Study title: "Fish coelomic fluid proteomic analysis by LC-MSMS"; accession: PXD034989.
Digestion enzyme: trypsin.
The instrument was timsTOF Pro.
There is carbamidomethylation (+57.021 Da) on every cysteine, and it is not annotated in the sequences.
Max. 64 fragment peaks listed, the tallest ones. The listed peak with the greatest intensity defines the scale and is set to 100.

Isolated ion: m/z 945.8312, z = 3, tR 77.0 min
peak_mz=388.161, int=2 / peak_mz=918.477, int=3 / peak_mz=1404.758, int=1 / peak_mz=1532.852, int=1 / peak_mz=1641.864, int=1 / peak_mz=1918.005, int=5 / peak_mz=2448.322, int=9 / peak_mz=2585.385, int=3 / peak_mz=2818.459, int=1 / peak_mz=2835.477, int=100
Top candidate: SYHPLTFIQTDKPIYIPGQTVNFR
Confidence: 90%
Close rivals: none close
Elemental formula: C133H199N33O36
Mass error: -1.3 ppm
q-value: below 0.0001
Observed mass: 2834.472 Da
Order taken from the database: S1-Y2, P4-D11, P13-I14, Y15-I16, P17-R24
Labelled peaks:
ion	m/z
b3	388.161
y8	918.477
y12	1404.758
y13	1532.852
b14	1641.864
b16	1918.005
y21	2448.322
y22	2585.385
precursor	2835.477